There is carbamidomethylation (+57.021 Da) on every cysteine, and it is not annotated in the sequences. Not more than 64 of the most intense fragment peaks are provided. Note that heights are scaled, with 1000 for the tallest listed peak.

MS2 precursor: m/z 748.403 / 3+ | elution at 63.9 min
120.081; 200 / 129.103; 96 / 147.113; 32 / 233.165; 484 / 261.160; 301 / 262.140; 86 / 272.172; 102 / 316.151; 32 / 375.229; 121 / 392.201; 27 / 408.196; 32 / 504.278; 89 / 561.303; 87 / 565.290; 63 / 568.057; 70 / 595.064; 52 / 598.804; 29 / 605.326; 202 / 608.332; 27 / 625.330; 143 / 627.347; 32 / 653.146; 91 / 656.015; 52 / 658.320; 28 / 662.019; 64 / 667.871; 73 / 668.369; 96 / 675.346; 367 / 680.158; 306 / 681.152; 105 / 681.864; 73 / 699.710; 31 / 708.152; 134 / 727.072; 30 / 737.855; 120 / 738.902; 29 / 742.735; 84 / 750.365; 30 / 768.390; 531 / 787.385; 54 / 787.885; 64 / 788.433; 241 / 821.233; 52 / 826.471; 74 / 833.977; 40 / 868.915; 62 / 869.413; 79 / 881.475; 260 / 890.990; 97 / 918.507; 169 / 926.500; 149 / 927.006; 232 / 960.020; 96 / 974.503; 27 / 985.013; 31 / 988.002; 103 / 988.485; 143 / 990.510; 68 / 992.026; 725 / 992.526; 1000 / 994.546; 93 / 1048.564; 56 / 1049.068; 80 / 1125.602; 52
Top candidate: FLM[Oxidation]ANGQLVKMLLYTEVTR
Reliability: moderate
Other candidates: FLMANGQLVKM[Oxidation]LLYTEVTR [very weak]
Neutral mass: 2242.187 Da
What each peak is (top candidate): 120.081 immonium F; 233.165 a2; 261.160 b2; 408.196 b3; 504.278 y4; 605.326 y5; 625.330 b11++; 627.347 y10++; 668.369 y11-NH3++; 681.864 b12++; 727.072 parent-CH4SO+++; 742.735 parent-NH3+++; 768.390 y6; 881.475 y7; 918.507 y16++; 960.020 y17-CH4SO++; 990.510 b9; 992.026 y17++; 992.526 y17++ isotope; 1048.564 y18++; 1049.068 y18++ isotope; 1125.602 y9

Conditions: Material from Homo sapiens was analysed. enzyme=trypsin. The spectra were recorded with HCD fragmentation.